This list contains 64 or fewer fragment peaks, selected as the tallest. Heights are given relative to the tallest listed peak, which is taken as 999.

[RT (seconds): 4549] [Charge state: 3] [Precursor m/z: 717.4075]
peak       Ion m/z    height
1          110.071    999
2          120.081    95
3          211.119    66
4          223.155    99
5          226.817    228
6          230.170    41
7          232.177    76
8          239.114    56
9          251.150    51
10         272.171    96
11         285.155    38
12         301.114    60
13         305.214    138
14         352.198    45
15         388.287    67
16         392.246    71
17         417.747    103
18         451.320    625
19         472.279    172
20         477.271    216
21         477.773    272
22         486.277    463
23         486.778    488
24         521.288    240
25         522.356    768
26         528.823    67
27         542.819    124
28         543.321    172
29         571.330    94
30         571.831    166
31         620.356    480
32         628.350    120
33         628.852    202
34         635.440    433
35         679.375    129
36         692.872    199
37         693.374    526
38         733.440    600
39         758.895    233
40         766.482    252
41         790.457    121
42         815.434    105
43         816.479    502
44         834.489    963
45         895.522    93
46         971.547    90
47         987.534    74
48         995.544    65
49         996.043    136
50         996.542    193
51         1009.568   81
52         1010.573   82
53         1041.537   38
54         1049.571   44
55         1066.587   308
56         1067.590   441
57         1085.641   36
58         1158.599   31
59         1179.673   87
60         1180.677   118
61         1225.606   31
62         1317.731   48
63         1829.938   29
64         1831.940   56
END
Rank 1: [TMTpro]-SEVLTHIGNEMLAK[TMTpro], firm, 99%
Chemical formula: C82[13C]14H162N20[15N]4O28S | Precursor error: -2.6 ppm | Bond coverage: 13 of 13 | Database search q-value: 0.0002
What each peak is: imm H (110.07), b5 (834.49), y2 (522.36), y1 (451.32), b4 (733.44), b5-H2O (816.48), b6^2 M+1 (486.78), b3 (620.36), b6^2 (486.28), y3 (635.44), y7 (1066.59), y4 (766.48), b2 (521.29), b6-H2O^2 (477.27), b10^2 (692.87), tag ion (305.21), b7^2 (542.82), b9^2 (628.35), y8 M+1 (1180.68), int(HI-CO) (223.16), b8^2 (571.33), y5 (895.52), b6 (971.55), y8 (1179.67), y6 M+1 (1010.57), y6 (1009.57), b1 (392.25), int(TH-CO) (211.12), int(GNE) (301.11), int(TH) (239.11), int(HI) (251.15), int(LTH) (352.20), int(IGN) (285.16)

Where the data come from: Protease: trypsin. The instrument was Orbitrap Fusion Lumos.